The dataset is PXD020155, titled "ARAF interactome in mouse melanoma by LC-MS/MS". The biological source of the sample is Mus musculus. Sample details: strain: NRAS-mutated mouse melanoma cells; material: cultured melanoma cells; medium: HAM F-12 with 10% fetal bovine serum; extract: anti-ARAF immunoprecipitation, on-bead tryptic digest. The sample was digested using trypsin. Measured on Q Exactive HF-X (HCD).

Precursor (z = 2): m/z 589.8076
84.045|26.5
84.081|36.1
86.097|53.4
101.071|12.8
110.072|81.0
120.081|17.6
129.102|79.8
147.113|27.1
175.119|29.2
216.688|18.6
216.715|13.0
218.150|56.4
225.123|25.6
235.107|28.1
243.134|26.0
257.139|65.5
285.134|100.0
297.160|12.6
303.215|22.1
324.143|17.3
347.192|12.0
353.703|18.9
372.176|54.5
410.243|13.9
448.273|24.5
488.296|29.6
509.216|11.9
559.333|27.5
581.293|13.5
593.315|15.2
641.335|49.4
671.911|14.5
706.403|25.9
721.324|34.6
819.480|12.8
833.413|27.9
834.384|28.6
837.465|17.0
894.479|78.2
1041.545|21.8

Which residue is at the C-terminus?
Arginine, R.

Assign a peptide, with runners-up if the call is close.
{"HFGPVPPSQGR": 0.99}

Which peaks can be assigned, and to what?
* 285.134 = b2+
* 110.072 = imm H
* 894.479 = y9+
* 257.139 = a2+
* 641.335 = y6+
* 175.119 = y1+
* 84.045 = imm Q-NH3
* 1041.545 = y10+
* 120.081 = imm F
* 324.143 = b3-H2O+
* 837.465 = y8+
* 581.293 = prec-NH3++
* 101.071 = imm Q

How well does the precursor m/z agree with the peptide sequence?
Theory gives m/z 589.8069; the error is then +1.2 ppm.

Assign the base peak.
Identity of m/z 285.134: b2+ - the first 2 residues (HF), charge 1+.

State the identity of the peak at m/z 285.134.
m/z 285.134 is labelled b2+, which refers to the first 2 residues (HF), charge 1+.

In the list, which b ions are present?
b2.